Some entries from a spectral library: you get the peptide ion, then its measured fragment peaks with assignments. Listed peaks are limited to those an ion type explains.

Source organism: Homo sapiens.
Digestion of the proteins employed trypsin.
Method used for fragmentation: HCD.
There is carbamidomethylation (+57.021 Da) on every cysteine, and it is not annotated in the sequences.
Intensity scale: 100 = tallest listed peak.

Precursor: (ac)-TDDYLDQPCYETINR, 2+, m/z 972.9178
1) 101.07 <1> "imm Q"
2) 116.07 <2> "a1"
3) 136.08 <7> "imm Y"
4) 175.12 <4> "y1"
5) 241.08 <4> "b2-H2O"
6) 251.10 <2> "internal DY-CO"
7) 259.09 <3> "b2"
8) 279.10 <2> "internal DY"
9) 289.16 <6> "y2"
10) 356.11 <13> "b3-H2O"
11) 374.12 <45> "b3"
12) 392.18 <2> "internal DYL"
13) 402.25 <3> "y3"
14) 503.29 <7> "y4"
15) 507.21 <1> "internal DDYL"
16) 509.19 <11> "a4"
17) 519.17 <8> "b4-H2O"
18) 526.74 <4> "y8(2+)"
19) 537.18 <22> "b4"
20) 581.77 <3> "y9-H2O(2+)"
21) 650.27 <8> "b5"
22) 747.28 <3> "b6-H2O"
23) 765.29 <5> "b6"
24) 795.40 <5> "y6"
25) 893.36 <2> "b7"
26) 955.43 <5> "y7"
27) 1035.45 <2> "y8-NH3"
28) 1052.48 <100> "y8"
29) 1163.51 <8> "y9-NH3"
30) 1180.54 <19> "y9"
31) 1278.54 <7> "y10-NH3"
32) 1295.57 <45> "y10"
33) 1408.65 <19> "y11"
34) 1571.72 <3> "y12"
35) 1686.74 <2> "y13"
How sure: confident, 99%

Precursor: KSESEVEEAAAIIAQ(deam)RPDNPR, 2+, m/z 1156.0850
1) 175.12 <8> "y1"
2) 254.16 <2> "y2-H2O"
3) 255.14 <3> "y2-NH3"
4) 272.17 <100> "y2"
5) 369.19 <3> "y3-NH3"
6) 386.21 <25> "y3"
7) 543.24 <1> "b5-H2O"
8) 561.25 <1> "b5"
9) 598.29 <3> "y5"
10) 660.32 <2> "b6"
11) 697.38 <2> "y13(2+)"
12) 754.40 <2> "y6"
13) 761.91 <2> "y14(2+)"
14) 789.36 <2> "b7"
15) 875.96 <1> "y16(2+)"
16) 918.40 <2> "b8"
17) 937.45 <1> "y8-NH3"
18) 984.00 <3> "y18(2+)"
19) 989.44 <1> "b9"
20) 1050.53 <1> "y9-NH3"
21) 1060.48 <1> "b10"
22) 1131.51 <1> "b11"
23) 1147.08 <4> "precursor-H2O(2+)"
24) 1147.57 <7> "precursor-NH3(2+)"
25) 1244.60 <2> "b12"
26) 1305.70 <1> "y12-NH3"
27) 1357.69 <1> "b13"
28) 1376.73 <1> "y13-NH3"
29) 1393.75 <1> "y13"
30) 1925.95 <7> "b18"
How sure: probable, 95%

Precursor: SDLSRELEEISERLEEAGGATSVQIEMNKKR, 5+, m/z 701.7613
1) 175.07 <44> "a2"
2) 175.12 <42> "y1"
3) 203.07 <56> "b2"
4) 215.14 <32> "internal EL-CO"
5) 242.15 <34> "internal QI"
6) 243.13 <30> "internal EL"
7) 371.19 <51> "internal QIE"
8) 459.76 <22> "y7(2+)"
9) 514.79 <22> "y8-H2O(2+)"
10) 515.28 <37> "y8-NH3(2+)"
11) 523.79 <38> "y8(2+)"
12) 545.35 <24> "y4"
13) 573.33 <37> "y9(2+)"
14) 616.84 <59> "y10(2+)"
15) 667.37 <70> "y11(2+)"
16) 676.39 <46> "y5"
17) 688.33 <49> "b6"
18) 731.40 <27> "y13(2+)"
19) 759.91 <63> "y14(2+)"
20) 778.40 <90> "y21(3+)"
21) 795.42 <21> "y15(2+)"
22) 801.41 <45> "b7"
23) 805.44 <100> "y6"
24) 816.10 <36> "y22(3+)"
25) 859.11 <31> "y23(3+)"
26) 893.94 <36> "b15(2+)"
27) 902.46 <23> "a8"
28) 918.52 <97> "y7"
29) 930.45 <61> "b8"
30) 958.47 <80> "b16(2+)"
31) 993.99 <19> "b17(2+)"
32) 1029.55 <18> "y8-NH3"
33) 1046.58 <92> "y8"
34) 1051.01 <35> "b19(2+)"
35) 1059.50 <92> "b9"
36) 1145.65 <20> "y9"
37) 1232.68 <20> "y10"
How sure: confident, 99%